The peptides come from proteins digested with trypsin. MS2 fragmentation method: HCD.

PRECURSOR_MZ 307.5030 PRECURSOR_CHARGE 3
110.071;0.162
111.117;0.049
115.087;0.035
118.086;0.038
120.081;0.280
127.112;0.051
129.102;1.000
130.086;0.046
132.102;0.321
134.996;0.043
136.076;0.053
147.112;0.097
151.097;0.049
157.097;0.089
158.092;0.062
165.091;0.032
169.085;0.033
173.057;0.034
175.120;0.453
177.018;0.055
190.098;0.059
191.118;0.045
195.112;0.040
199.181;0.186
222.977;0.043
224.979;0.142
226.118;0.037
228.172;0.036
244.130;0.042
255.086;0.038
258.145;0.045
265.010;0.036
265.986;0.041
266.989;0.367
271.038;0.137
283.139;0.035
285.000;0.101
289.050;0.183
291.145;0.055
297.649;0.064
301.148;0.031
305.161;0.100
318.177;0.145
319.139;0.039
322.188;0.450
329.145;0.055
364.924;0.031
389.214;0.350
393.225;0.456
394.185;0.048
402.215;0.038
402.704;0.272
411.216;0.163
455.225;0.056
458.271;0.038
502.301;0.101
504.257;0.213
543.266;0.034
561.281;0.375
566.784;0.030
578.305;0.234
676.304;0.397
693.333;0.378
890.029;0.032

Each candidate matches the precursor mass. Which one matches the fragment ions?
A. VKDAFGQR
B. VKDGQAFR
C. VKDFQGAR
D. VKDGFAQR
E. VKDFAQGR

Option B. Tally of matched b and y ions: 5 for A, 7 for B, 5 for C, 5 for D and 5 for E.

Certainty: 0.99
Peak labels: 175.120 y1 +R, 322.188 y2 +F, 393.225 y3 +A, 578.305 y5 +GQ, 693.333 y6 +D, 411.216 y7(2+) +K, 228.172 b2 +VK, 158.092 y1-NH3, 305.161 y2-NH3, 504.257 y4-NH3, 561.281 y5-NH3, 676.304 y6-NH3, 402.215 y7-H2O(2+), 402.704 y7-NH3(2+), 173.057 internal-DG, 244.130 internal-KD, 301.148 internal-KDG, 120.081 imm(F)